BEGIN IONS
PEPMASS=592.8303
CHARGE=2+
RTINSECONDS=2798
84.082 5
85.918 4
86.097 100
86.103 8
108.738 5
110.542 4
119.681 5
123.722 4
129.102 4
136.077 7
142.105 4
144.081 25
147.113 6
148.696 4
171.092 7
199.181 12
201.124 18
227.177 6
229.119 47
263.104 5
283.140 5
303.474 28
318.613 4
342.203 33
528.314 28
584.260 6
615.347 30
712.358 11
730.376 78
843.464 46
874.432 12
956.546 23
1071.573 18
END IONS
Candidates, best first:
- IDLLDSPANVK [0.99]
Mods: none
Calculated mass: 1183.6449 Da
Mass error: +1.0 ppm
Matched intensity: 78%
Bond coverage: 7 of 10
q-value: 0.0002
Source protein: Tyrosine--tRNA ligase (TyrRS, Q9VV60)
Residues: 231-241
Neutral mass: 1183.646 Da
Ion assignments:
86.097	imm L/I
730.376	y7
229.119	b2
843.464	y8
342.203	b3
615.347	y6
528.314	y5
956.546	y9
201.124	a2
1071.573	y10
199.181	internal LL-CO
712.358	y7-H2O
227.177	internal LL
147.113	y1
84.082	imm K-NH3
283.140	internal PAN
129.102	y1-H2O

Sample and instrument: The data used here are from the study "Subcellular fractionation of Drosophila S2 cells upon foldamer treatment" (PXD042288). Organism of origin: Drosophila melanogaster. Sample conditions: material: cultured cells; medium: Schneider's Drosophila medium; time: 48 h. Digestion of the proteins employed trypsin. MS instrument: Q Exactive HF | fragmentation: HCD.